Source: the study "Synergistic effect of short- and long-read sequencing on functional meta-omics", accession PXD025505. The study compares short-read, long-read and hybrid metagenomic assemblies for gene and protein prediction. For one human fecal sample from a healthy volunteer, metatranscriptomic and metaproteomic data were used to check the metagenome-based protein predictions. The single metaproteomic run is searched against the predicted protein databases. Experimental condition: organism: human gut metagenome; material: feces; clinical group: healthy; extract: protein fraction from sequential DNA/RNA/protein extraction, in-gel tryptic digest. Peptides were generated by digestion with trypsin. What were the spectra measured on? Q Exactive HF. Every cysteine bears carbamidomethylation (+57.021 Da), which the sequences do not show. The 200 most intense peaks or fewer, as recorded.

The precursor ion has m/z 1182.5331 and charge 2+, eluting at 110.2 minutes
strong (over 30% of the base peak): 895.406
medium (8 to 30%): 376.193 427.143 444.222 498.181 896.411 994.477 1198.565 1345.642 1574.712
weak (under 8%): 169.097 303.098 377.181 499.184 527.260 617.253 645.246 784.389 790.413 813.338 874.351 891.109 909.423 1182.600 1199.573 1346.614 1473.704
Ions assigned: y3 +NSR at 376.193; y7 at 895.406; y8 +V at 994.477; y10 +GF at 1198.565; y11 +F at 1345.642; y12 +Q at 1473.704; b7-NH3 at 874.351; internal PA at 169.097; internal FQT at 377.181; internal PAFQ at 444.222; y7+i at 896.411; y10+i at 1199.573
Possible identities:
1. CWPAFQTQFGFVPCYVNSR	90%
Chemical formula: C109H150N28O28S2 | Precursor error: -4.2 ppm | Matched intensity: 70% | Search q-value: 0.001 | Measured neutral mass: 2363.052 Da